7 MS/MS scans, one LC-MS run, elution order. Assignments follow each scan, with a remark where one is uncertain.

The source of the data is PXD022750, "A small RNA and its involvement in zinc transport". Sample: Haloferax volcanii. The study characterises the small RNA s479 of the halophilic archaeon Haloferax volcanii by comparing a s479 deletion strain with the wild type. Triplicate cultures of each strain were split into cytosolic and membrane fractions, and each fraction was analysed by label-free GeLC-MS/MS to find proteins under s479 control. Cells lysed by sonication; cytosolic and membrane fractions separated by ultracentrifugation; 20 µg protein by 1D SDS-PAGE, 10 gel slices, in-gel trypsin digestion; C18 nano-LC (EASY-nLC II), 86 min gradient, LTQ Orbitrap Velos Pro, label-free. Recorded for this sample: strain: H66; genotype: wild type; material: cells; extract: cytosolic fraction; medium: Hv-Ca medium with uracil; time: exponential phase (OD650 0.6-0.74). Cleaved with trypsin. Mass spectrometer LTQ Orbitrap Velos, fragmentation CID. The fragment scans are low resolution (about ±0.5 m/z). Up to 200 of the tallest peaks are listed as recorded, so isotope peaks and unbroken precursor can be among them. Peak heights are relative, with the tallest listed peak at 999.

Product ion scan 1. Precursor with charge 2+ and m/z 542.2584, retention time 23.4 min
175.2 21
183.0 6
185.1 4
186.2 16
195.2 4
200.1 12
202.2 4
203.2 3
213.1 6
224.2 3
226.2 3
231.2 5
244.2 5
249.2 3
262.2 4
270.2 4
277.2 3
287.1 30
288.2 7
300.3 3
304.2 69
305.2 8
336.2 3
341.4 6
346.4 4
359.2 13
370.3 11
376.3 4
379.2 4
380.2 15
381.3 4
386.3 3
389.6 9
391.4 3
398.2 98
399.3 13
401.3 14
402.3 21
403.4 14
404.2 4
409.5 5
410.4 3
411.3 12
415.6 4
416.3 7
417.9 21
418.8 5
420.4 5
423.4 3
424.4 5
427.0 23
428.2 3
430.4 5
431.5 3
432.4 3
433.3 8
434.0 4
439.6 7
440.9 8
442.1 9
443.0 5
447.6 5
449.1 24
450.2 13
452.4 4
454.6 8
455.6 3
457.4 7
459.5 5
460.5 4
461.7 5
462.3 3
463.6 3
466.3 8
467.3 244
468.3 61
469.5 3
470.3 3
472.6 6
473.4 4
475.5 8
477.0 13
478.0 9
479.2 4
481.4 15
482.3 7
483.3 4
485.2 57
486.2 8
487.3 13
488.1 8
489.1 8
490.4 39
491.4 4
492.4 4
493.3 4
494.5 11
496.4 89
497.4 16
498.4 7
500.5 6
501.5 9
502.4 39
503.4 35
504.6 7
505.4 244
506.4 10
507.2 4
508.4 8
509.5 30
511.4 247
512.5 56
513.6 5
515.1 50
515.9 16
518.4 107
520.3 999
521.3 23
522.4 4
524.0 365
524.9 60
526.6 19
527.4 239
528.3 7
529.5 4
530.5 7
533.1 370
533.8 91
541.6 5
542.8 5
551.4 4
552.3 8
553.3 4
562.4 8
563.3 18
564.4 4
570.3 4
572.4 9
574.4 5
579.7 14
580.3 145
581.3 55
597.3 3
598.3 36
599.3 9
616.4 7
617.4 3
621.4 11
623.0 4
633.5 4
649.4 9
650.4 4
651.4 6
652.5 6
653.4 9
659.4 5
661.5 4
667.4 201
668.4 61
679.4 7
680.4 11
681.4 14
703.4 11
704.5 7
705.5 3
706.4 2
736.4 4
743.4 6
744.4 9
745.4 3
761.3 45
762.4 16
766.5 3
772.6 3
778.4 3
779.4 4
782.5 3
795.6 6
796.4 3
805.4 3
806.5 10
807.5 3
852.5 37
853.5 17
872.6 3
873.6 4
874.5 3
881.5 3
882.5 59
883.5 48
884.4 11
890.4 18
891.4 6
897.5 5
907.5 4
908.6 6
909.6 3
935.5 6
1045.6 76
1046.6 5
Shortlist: {"ETGQSLYER via the M+1 peak": "99%"}
Modified residues: none
Intensity explained: 29%
Taxon: Haloferax volcanii
Order not shown by the fragments: E1-T2, G3-Q4
Peak labels: 175.2 = y1, 287.1 = y2-NH3, 304.2 = y2, 398.2 = b4-H2O or y6++, 427.0 = y7++, 467.3 = y3, 468.3 = y3 iso1, 485.2 = b5-H2O, 486.2 = b5-H2O iso1, 533.1 = parent-H2O++, 580.3 = y4, 581.3 = y4 iso1, 598.3 = b6-H2O, 599.3 = b6-H2O iso1, 667.4 = y5, 668.4 = y5 iso1, 761.3 = b7-H2O, 762.4 = b7-H2O iso1, 852.5 = y7, 853.5 = y7 iso1

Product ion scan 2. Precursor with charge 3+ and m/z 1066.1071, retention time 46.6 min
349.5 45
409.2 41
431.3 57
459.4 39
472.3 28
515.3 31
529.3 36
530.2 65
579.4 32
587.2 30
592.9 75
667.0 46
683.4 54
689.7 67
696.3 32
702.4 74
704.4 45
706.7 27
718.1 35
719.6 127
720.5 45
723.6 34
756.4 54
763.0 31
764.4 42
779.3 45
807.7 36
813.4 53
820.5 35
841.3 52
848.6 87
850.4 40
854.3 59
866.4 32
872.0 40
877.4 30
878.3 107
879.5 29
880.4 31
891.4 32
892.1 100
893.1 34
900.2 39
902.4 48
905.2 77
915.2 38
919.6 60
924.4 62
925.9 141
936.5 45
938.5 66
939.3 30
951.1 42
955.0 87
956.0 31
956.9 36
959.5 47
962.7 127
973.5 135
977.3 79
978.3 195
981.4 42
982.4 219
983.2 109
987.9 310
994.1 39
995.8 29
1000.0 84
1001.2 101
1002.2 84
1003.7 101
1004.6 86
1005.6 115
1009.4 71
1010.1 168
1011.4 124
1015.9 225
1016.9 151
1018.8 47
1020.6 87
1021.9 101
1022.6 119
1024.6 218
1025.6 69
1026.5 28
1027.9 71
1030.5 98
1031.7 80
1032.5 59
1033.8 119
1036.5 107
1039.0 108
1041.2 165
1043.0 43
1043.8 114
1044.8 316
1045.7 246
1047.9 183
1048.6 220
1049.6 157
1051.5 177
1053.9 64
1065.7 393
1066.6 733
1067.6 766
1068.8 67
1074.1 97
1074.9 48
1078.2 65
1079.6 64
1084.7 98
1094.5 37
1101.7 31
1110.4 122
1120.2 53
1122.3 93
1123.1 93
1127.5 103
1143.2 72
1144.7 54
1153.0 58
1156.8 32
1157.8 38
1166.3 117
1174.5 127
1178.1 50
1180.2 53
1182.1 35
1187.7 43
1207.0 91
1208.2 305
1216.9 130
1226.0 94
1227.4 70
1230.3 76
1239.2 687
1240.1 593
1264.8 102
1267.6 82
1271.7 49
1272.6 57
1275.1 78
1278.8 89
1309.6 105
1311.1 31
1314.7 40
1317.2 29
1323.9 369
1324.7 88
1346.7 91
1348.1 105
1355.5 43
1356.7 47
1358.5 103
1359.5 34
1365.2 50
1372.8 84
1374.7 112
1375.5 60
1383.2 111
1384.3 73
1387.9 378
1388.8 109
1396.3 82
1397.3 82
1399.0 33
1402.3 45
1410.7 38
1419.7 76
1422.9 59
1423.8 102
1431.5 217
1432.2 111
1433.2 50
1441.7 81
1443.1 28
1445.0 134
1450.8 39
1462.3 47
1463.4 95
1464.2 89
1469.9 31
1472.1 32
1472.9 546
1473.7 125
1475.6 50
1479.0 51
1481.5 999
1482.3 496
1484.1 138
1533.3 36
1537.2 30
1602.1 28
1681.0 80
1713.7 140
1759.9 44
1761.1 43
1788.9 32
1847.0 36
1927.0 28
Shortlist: {"SM[Oxidation]PVAFDLHEKEDEDDQ[Deamidated]DTEEPAESTTN": "75%", "something unlisted": "25%"}
Peak labels: 431.3 = b4, 764.4 = b7, 848.6 = y8, 877.4 = b8, 925.9 = b24+++, 977.3 = y9, 1110.4 = b19++, 1208.2 = y21-H2O++, 1216.9 = y21++, 1239.2 = b21++, 1271.7 = b11, 1323.9 = b23++, 1348.1 = y23++, 1387.9 = b24++, 1431.5 = b25++, 1481.5 = y26++

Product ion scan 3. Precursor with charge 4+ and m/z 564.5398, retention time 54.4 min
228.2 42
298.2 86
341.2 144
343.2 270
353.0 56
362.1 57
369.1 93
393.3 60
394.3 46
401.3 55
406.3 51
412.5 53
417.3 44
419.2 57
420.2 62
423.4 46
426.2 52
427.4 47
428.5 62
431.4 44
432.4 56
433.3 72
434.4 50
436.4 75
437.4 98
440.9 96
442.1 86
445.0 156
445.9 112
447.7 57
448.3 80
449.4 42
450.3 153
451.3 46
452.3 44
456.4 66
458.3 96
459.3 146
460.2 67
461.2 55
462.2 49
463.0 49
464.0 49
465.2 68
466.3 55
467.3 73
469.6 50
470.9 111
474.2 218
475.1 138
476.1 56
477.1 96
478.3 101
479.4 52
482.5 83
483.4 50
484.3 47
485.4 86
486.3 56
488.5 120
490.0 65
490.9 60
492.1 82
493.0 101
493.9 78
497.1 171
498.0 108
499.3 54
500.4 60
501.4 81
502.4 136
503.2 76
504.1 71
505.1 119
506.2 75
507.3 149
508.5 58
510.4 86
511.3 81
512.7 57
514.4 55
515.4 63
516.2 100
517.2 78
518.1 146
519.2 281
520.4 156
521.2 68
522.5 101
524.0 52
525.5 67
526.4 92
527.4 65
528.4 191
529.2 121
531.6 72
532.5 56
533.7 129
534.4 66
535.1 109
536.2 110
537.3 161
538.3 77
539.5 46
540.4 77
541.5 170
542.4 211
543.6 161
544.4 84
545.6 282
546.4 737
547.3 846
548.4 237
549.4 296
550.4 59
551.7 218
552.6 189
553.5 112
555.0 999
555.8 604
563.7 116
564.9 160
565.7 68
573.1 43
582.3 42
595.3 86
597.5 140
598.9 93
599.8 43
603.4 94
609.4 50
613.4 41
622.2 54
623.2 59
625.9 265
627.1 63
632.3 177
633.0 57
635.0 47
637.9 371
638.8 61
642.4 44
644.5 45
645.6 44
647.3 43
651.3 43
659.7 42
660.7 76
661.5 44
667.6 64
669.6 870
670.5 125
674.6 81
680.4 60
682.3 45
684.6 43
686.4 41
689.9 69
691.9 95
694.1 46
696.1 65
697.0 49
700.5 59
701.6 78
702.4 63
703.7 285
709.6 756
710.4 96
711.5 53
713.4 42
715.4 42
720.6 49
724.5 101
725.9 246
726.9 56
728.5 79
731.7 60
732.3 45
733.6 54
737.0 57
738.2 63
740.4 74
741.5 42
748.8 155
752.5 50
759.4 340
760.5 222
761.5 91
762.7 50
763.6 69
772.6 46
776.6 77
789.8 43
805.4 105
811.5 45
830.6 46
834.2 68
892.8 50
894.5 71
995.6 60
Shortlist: {"KSEDKDTISGTVVGIEHDPAR via the M+1 peak": "99%"}
Modified residues: none
Intensity explained: 17%
Taxon: Haloferax volcanii
Order not shown by the fragments: K1-T7, G14-I15, P19-R21
Peak labels: 343.2 = y3, 458.3 = y4, 547.3 = y10++, 595.3 = y5, 597.5 = y11++, 625.9 = y12++, 669.6 = y13++, 709.6 = b14++ or y20+++, 724.5 = y6, 725.9 = y14++, 894.5 = y8

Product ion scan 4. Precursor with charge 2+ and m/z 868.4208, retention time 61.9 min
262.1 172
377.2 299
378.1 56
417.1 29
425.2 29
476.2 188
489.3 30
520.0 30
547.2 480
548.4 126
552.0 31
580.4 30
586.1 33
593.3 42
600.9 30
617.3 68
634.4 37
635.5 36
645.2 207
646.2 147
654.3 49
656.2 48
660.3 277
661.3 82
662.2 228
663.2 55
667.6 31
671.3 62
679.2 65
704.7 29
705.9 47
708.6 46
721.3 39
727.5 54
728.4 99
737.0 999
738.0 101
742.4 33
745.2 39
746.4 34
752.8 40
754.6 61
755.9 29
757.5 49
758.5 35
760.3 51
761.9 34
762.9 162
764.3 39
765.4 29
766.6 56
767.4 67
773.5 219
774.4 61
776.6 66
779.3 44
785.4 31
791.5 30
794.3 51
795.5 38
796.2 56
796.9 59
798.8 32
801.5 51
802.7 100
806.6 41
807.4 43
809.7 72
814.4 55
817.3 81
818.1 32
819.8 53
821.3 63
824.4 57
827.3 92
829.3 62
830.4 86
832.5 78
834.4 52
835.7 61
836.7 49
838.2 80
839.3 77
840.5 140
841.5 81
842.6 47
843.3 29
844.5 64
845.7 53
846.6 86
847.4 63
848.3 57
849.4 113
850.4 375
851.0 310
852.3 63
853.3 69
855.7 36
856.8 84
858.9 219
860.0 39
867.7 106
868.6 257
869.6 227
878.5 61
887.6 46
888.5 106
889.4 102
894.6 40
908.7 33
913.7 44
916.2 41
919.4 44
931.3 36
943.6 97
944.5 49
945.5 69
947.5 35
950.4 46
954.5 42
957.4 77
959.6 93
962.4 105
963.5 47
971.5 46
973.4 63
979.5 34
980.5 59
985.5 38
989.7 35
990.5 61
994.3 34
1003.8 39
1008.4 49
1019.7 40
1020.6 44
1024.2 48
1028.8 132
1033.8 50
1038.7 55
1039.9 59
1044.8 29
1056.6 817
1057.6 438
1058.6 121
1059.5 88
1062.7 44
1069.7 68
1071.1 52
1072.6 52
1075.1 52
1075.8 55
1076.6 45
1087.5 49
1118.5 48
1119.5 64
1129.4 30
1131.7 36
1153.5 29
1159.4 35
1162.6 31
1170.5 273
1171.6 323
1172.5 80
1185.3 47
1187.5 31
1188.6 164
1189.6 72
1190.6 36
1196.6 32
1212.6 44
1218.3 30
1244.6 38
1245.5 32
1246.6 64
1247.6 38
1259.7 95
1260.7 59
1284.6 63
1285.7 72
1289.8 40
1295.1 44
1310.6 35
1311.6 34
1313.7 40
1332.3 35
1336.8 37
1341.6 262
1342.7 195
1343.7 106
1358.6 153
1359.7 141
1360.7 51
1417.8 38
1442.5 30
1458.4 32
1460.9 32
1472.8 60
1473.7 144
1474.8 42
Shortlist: {"YVMGNNPADLLAVDSR via the M+1 peak": "45%", "YVMGN[Deamidated]NPADLLAVDSR": "35%", "YVMGNN[Deamidated]PADLLAVDSR": "10%"}
Taxon: Homo sapiens
Peak labels (first sequence): 262.1 = y2, 377.2 = y3, 378.1 = y3 iso1, 476.2 = y4, 547.2 = y5, 548.4 = y5 iso1, 660.3 = y6, 662.2 = b6-NH3, 663.2 = b6-NH3 iso1, 679.2 = b6, 737.0 = y14++, 773.5 = y7, 774.4 = y7 iso1, 829.3 = b8-H2O, 830.4 = b8-NH3, 858.9 = parent-H2O++, 888.5 = y8, 959.6 = y9, 962.4 = b9, 963.5 = b9 iso1, 1056.6 = y10, 1057.6 = y10 iso1, 1153.5 = y11-NH3, 1170.5 = y11 or b11-H2O, 1171.6 = b11-NH3, 1172.5 = b11-NH3 iso1, 1188.6 = b11, 1189.6 = b11 iso1, 1259.7 = b12, 1260.7 = b12 iso1, 1284.6 = y12, 1341.6 = y13, 1342.7 = y13 iso1, 1358.6 = b13, 1359.7 = b13 iso1, 1472.8 = y14, 1473.7 = b14, 1474.8 = b14 iso1

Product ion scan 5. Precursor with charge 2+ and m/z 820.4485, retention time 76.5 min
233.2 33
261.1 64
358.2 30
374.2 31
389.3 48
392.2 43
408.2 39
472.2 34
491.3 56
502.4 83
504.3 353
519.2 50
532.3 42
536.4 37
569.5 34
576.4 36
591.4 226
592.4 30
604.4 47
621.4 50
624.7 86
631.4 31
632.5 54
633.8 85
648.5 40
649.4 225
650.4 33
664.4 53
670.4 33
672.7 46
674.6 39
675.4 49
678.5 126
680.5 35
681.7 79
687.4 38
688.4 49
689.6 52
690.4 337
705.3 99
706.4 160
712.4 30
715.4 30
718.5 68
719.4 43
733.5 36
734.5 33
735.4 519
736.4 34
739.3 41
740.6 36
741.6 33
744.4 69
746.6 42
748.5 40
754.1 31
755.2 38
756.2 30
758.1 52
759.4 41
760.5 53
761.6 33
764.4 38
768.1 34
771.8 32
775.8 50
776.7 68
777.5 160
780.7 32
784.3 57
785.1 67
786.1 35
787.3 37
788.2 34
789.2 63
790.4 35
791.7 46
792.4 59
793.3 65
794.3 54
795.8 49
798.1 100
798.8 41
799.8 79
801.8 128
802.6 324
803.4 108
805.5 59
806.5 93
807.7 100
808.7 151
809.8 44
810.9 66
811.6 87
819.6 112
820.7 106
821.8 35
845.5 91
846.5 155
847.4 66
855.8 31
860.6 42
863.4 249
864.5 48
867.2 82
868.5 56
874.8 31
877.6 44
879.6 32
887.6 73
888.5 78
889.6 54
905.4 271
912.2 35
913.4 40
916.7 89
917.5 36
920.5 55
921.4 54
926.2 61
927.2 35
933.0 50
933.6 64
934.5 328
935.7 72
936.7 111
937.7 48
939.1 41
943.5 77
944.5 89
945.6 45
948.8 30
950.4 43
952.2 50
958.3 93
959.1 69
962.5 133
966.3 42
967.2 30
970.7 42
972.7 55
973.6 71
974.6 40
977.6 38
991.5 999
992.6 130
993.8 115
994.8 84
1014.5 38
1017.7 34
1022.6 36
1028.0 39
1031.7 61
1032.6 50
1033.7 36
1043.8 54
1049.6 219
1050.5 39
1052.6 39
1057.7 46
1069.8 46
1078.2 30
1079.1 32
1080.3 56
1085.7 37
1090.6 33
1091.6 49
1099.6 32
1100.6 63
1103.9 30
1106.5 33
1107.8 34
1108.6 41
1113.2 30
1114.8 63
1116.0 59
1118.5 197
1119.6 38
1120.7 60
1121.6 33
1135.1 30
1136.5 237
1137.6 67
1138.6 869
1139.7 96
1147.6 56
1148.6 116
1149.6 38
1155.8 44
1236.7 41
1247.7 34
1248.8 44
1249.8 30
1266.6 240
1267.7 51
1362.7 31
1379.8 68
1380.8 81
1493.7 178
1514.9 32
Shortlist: {"M[Oxidation]LMTPGPTAVPPRVR via the M+1 peak": "50%", "MLM[Oxidation]TPGPTAVPPRVR via the M+1 peak": "5%", "something unlisted": "45%"}
Peak labels (first sequence): 233.2 = a2, 261.1 = b2, 374.2 = b3-H2O, 392.2 = b3, 624.7 = y12++ or y5, 690.4 = y13++, 706.4 = y6-NH3, 744.4 = b7, 777.5 = y7-NH3, 845.5 = b8, 1049.6 = y10, 1050.5 = y10 iso1, 1247.7 = y12

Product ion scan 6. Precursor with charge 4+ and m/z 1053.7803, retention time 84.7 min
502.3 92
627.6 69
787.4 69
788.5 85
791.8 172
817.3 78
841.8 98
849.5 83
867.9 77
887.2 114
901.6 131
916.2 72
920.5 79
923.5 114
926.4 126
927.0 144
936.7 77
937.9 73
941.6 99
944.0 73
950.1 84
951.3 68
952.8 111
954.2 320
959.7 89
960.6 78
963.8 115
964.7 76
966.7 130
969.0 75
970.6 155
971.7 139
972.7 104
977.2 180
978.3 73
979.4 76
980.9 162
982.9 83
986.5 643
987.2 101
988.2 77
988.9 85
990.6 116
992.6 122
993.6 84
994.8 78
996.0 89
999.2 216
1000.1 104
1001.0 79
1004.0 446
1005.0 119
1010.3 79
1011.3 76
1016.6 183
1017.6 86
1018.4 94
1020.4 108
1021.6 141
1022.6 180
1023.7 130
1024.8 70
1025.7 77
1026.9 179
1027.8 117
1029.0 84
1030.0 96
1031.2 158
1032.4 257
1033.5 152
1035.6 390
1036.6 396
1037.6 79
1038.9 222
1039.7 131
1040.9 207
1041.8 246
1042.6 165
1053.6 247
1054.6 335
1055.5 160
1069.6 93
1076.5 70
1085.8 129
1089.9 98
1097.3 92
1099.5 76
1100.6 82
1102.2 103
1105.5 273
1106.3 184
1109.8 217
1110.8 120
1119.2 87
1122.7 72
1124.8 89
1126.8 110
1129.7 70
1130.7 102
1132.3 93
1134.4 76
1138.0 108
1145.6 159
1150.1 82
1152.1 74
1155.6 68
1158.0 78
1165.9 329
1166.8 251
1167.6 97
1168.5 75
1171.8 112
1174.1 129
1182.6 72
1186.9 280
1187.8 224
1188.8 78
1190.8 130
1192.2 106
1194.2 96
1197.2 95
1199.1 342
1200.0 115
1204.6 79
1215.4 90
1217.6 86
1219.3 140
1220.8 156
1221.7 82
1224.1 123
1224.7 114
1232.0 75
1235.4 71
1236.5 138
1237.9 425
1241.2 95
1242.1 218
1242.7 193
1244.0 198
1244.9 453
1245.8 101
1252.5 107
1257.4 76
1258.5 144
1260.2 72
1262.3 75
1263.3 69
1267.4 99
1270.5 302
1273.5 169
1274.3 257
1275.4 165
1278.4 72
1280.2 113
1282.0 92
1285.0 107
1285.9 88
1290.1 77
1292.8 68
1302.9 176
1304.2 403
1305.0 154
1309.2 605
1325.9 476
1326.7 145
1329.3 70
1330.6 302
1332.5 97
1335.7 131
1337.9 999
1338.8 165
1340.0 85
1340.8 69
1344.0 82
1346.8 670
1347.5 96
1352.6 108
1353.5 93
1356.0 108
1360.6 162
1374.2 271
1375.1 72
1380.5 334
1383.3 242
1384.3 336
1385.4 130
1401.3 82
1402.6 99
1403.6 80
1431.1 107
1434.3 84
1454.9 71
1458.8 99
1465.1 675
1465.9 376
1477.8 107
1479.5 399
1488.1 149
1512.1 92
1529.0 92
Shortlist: {"DTVAGVVDGELVDKETPLHDGADLVIVTDQSDEYLDVLR via the M+1 peak": "30%", "something unlisted": "70%"}
Peak labels: 502.3 = y4, 954.2 = b28+++, 1022.6 = y8, 1023.7 = y8 iso1, 1155.6 = b12, 1270.5 = b13, 1330.6 = b26++, 1346.8 = b38+++, 1352.6 = y11, 1353.5 = y11 iso1, 1529.0 = y27++

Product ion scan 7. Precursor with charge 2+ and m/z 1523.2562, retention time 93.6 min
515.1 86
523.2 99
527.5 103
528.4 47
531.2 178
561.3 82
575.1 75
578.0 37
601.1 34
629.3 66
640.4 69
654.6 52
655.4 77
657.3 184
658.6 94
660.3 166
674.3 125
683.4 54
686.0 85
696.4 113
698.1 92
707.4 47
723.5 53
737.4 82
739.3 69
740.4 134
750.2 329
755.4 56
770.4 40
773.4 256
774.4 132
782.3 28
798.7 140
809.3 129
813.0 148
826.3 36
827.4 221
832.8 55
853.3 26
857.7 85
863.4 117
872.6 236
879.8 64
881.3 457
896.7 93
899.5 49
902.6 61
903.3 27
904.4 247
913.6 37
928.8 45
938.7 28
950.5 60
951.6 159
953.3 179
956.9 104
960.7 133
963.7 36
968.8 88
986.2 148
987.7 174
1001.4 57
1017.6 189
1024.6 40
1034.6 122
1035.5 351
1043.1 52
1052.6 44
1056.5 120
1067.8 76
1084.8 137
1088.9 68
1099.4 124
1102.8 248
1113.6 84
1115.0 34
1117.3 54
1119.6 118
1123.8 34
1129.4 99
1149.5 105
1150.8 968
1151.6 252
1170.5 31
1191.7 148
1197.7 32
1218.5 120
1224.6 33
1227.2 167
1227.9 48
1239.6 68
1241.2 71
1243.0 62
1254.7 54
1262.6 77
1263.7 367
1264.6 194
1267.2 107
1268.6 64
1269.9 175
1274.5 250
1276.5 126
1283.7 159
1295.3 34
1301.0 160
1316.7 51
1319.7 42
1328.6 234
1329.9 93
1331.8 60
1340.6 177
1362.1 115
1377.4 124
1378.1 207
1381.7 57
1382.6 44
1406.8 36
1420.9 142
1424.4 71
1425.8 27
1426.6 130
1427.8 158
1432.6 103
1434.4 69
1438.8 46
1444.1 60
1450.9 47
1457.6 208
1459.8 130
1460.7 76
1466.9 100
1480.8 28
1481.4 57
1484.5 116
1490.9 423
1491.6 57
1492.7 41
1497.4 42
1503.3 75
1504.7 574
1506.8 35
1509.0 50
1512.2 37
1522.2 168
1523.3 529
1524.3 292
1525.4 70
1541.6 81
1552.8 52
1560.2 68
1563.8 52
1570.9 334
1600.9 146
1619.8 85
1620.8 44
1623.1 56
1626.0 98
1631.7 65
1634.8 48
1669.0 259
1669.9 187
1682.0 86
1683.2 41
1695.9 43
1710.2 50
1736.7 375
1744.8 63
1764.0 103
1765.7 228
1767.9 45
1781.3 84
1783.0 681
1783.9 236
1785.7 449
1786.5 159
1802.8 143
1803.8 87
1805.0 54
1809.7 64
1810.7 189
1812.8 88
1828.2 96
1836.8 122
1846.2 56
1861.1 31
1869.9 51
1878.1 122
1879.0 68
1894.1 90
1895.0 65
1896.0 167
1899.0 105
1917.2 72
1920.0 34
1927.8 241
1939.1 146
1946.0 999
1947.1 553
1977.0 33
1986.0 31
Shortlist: {"TDVGGVEGALSIYYENLLDYVIENIER via the M+1 peak": "98%"}
Modified residues: none
Intensity explained: 26%
Taxon: Haloferax volcanii
Order not shown by the fragments: T1-L10, S11-I12, I22-R27
Peak labels: 640.4 = b7-H2O, 755.4 = y6-H2O, 773.4 = y6, 774.4 = y6 iso1, 872.6 = y7, 899.5 = b10, 1017.6 = y8-H2O, 1035.5 = y8, 1150.8 = y9, 1151.6 = y9 iso1, 1263.7 = y10, 1264.6 = y10 iso1, 1425.8 = b14, 1490.9 = y12, 1619.8 = y13, 1620.8 = y13 iso1, 1669.0 = b16, 1669.9 = b16 iso1, 1764.0 = b17-H2O, 1783.0 = y14, 1783.9 = y14 iso1, 1946.0 = y15, 1947.1 = y15 iso1